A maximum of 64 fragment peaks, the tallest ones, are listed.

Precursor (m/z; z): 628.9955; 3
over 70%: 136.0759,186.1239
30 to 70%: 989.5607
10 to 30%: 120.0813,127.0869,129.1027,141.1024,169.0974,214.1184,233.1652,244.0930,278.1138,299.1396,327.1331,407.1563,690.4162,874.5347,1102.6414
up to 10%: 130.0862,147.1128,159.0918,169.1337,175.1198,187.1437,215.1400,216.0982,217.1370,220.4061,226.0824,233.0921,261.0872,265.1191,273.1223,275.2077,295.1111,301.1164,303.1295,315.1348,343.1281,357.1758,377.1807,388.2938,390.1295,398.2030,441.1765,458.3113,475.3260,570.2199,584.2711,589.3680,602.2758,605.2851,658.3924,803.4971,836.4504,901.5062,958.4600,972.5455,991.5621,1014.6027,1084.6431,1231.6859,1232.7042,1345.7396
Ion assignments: 147.11 y1 +K; 275.21 y2 +K; 388.29 y3 +I; 475.33 y4 +S; 589.37 y5 +N; 690.42 y6 +T; 803.50 y7 +L; 874.53 y8 +A; 989.56 y9 +D; 1102.64 y10 +I; 1231.69 y11 +E; 1345.74 y12 +N; 214.12 b2 +NV; 377.18 b3 +Y; 129.10 y1-18; 130.09 y1-17; 972.55 y9-17; 1084.64 y10-18; 186.12 a2; 187.14 int LT-28; 215.14 int LT; 216.10 int TN; 226.08 int NE-18; 244.09 int NE; 278.11 int YN; 299.14 int YY-28; 303.13 int TNS; 327.13 int YY; 357.18 int NEI; 407.16 int YNE; 441.18 int YYN; 570.22 int YYNE; 136.08 Y immonium
Proposed sequence: NVYYNEIDALTNSIKK, confident
Mods: none
Elemental formula: C84H133N21O28
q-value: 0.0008
Precursor neutral mass: 1883.965 Da
Order not shown by the fragments: N1-V2

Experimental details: Sample details: organism: Clostridium kluyveri-dominated enrichment culture; material: cell pellet; medium: mineral medium. Cleaved with trypsin. MS instrument: Q Exactive | fragmentation: HCD.